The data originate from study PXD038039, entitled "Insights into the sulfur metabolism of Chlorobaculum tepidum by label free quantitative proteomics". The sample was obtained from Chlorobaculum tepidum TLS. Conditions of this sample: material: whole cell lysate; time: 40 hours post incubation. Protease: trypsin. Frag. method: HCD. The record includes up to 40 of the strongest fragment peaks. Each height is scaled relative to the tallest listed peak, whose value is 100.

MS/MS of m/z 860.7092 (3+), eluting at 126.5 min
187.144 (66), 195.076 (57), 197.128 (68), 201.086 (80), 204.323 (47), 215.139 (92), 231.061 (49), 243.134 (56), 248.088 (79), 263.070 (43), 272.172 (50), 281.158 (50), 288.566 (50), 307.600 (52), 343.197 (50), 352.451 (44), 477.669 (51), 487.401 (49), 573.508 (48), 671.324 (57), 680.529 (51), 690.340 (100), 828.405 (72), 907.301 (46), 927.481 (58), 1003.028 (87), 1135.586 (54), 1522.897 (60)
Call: TLQVEQEVLAEM[+15.9949]DEAAEEETAND 0.60; else something else 0.40
Precursor neutral mass: 2579.106 Da
Ions assigned:
187.144  a2
197.128  b2-18
215.139  b2
231.061  y2-17
248.088  y2
343.197  b3
828.405  b7
927.481  b8